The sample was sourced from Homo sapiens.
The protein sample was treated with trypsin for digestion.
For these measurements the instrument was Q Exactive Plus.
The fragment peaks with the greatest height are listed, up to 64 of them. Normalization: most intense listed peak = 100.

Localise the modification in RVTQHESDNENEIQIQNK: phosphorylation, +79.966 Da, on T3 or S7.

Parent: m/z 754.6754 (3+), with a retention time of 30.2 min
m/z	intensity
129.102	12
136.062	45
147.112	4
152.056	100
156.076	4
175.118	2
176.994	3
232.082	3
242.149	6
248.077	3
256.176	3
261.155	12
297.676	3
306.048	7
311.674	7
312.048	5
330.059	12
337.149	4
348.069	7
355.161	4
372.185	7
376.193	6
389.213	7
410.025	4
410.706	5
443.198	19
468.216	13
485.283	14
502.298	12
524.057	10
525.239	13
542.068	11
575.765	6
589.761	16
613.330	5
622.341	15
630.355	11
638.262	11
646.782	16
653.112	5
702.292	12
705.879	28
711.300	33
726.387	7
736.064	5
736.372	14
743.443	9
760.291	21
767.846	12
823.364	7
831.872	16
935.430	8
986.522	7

Compatible with b5^2+ at 311.674, b4 at 485.283 and b5 at 622.341: S7. Not compatible: T3. Result: site S7, RVTQHES(ph)DNENEIQIQNK.

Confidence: 99%
What each peak is: 147.112 y1, 261.155 y2, 389.213 y3, 502.298 y4, 630.355 y5, 743.443 y6, 986.522 y8, 256.176 b2, 485.283 b4, 622.341 b5, 311.674 b5^2+, 376.193 b6^2+, 760.291 b12^2+, 129.102 y1-H2O, 372.185 y3-NH3, 613.330 y5-NH3, 410.706 b7-H3PO4^2+, 935.430 b8-H3PO4, 468.216 b8-H3PO4^2+, 525.239 b9-H3PO4^2+, 589.761 b10-H3PO4^2+, 646.782 b11-H3PO4^2+, 711.300 b12-H3PO4^2+, 767.846 b13-H3PO4^2+, 831.872 b14-H3PO4^2+, 242.149 internal IQ